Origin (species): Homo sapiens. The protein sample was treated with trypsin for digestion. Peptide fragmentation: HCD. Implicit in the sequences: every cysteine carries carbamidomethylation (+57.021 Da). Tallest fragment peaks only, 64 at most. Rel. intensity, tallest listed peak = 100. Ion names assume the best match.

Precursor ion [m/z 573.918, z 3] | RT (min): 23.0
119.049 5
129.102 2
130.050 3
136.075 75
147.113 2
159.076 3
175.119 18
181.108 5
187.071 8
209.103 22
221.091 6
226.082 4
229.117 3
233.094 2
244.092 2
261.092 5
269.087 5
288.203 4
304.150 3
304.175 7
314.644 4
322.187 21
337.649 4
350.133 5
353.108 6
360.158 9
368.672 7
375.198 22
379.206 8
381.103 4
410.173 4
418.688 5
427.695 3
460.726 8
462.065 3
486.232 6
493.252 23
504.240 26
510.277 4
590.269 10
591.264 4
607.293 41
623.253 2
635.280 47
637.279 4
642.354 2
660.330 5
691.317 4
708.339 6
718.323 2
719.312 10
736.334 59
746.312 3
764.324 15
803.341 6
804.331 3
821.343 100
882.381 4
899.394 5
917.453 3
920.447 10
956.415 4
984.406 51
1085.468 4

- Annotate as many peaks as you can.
  175.119 is y1, 375.198 is y3, 504.240 is y4, 635.280 is y5, 764.324 is y6, 821.343 is y7, 984.406 is y8, 209.103 is b2, 322.187 is b3, 379.206 is b4, 493.252 is b5, 607.293 is b6, 304.150 is b6++, 736.334 is b7, 368.672 is b7++, 899.394 is b8, 956.415 is b9, 1085.468 is b10, 486.232 is y4-H2O, 746.312 is y6-H2O, 803.341 is y7-H2O, 304.175 is b3-H2O, 590.269 is b6-NH3, 718.323 is b7-H2O, 719.312 is b7-NH3, 360.158 is b7-NH3++, 181.108 is a2, 708.339 is a7, 159.076 is int(GE-CO), 187.071 is int(GE), 221.091 is int(YG), 226.082 is int(NE-H2O), 233.094 is int(EM-CO), 244.092 is int(NE), 261.092 is int(EM), 350.133 is int(EYG), 136.075 is Imm-Y

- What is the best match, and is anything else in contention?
  - HAIGNNEYGEMEAER (confidence 99%)

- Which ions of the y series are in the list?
  y1, y3, y4, y5, y6, y7 and y8.

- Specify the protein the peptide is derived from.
  [Pyruvate dehydrogenase [acetyl-transferring]]-phosphatase 2, mitochondrial (PDP2, Q9P2J9), residues 477 to 491.

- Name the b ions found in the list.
  b2, b3, b4, b5, b6, b7, b8, b9 and b10.